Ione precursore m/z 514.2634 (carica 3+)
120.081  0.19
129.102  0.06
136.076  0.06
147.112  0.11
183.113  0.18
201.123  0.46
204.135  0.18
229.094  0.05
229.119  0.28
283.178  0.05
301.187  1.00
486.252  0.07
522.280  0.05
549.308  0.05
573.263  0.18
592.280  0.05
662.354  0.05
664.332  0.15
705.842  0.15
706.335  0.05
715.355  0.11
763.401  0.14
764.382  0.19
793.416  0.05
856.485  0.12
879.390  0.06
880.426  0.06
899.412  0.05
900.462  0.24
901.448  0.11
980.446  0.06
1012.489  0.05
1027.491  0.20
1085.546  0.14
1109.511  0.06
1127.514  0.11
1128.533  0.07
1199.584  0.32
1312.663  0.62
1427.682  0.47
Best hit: LDLNNAHVDTFPGK 0.99
Formula: C68H105N19O22
Precursor mass error: +0.1 ppm
Matched intensity: 71%
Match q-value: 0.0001
Peaks accounted for: immonium F = 120.081; y1-H2O = 129.102; y1 = 147.112; a2 = 201.123; y2 = 204.135; int. NN = 229.094; b2 = 229.119; y3-H2O = 283.178; y3 = 301.187; y9^2 = 486.252; y5 = 549.308; y6 = 664.332; y13-NH3^2 = 705.842; y7 = 763.401; y8 = 900.462; y10 = 1085.546; y11 = 1199.584; y12 = 1312.663; y13 = 1427.682

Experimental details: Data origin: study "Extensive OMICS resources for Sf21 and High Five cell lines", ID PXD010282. Species in the dataset: Spodoptera frugiperda and Trichoplusia ni. Experimental condition: strain: High Five; material: cells; extract: tryptic peptides, high pH reversed-phase prefractionated; method: MaxQuant Andromeda peak list, HCD FTMS. Digestion: trypsin. These are deconvoluted peaks, so an ion of higher charge, the precursor included, can appear at its 1+ m/z.